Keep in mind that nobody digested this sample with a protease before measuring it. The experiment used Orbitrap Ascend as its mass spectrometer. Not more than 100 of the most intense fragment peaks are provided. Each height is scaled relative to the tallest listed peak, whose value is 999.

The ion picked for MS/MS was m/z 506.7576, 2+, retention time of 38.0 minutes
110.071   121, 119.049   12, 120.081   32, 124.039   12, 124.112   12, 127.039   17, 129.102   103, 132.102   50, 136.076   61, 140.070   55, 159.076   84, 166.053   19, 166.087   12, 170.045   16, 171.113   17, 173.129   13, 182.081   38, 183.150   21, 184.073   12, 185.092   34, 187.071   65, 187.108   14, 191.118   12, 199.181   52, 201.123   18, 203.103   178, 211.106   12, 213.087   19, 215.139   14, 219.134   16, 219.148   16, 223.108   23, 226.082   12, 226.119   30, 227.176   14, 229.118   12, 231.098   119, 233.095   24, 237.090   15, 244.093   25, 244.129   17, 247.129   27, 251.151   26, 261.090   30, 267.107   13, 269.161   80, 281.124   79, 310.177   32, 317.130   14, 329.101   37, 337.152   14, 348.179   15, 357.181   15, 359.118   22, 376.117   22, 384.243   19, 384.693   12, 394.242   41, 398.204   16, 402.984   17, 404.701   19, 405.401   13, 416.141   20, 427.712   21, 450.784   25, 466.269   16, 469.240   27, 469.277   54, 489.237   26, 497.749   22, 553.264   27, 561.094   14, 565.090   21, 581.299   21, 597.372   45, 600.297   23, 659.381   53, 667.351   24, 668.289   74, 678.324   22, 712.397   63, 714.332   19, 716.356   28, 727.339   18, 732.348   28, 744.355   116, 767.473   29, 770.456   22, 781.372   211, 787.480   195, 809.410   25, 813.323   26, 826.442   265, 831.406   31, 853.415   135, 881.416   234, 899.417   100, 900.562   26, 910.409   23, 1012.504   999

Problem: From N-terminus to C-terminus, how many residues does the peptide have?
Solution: 9 residues.

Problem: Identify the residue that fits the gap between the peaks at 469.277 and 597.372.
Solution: The gap comes to 128.095. The residue that fits is lysine (K), residue mass 128.095.

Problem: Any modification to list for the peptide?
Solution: No.

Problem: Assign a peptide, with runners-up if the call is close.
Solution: GENDKSLHL
Posterior probability: 0.99

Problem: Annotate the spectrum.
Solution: 1012.504 -> prec, 826.442 -> y7, 881.416 -> b8, 853.415 -> a8, 110.071 -> immonium H, 744.355 -> b7, 159.076 -> a2, 269.161 -> y2, 187.071 -> b2, 712.397 -> y6, 469.277 -> y4, 132.102 -> y1, 597.372 -> y5, 716.356 -> a7, 469.240 -> y8-H2O(2+), 251.151 -> y2-H2O, 809.410 -> y7-NH3, 497.749 -> prec-H2O(2+), 359.118 -> internal END, 416.141 -> b4

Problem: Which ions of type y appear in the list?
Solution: y1, y2, y4, y5, y6 and y7.

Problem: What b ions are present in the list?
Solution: b2, b4, b7 and b8.

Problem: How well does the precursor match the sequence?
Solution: The m/z should be 506.7565 in theory, so the error is +2.1 ppm.